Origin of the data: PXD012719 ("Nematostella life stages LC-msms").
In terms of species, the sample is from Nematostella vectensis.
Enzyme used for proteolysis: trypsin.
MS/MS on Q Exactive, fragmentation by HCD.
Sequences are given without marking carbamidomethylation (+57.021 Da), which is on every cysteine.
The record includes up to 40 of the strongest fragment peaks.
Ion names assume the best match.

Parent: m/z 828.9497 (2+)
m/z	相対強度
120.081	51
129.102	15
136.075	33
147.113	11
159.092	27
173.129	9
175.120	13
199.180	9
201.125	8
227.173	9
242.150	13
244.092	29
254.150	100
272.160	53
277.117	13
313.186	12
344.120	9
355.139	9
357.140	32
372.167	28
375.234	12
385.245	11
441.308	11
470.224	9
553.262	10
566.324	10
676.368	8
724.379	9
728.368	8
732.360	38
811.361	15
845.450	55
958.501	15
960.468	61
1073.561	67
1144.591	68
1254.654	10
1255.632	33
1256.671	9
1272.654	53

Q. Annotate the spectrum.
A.
y(1) +R	175.120
y(3) +SL	375.234
y(6) +NNE	732.360
y(7) +L	845.450
y(8) +D	960.468
y(9) +L	1073.561
y(10) +A	1144.591
y(11) +Q	1272.654
b(3) +ASL	272.160
b(4) +I	385.245
y(11)-H2O	1254.654
y(11)-NH3	1255.632
b(3)-H2O	254.150
b(6)-H2O	566.324
LI-CO internal	199.180
LI internal	227.173
IQ internal	242.150
NE internal	244.092
IQA internal	313.186

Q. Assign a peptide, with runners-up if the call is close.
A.
* ASLIQALDLNNESLR	0.99

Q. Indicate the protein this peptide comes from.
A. RRM domain-containing protein (NEMVEDRAFT_v1g238031, A7RG78), residues 154 to 168.

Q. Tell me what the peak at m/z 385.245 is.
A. You are looking at b(4) at m/z 385.245, which corresponds to the first 4 residues (ASLI), charge 1+.

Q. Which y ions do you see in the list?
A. y1, y3, y6, y7, y8, y9, y10 and y11.

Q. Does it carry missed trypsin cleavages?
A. It has none.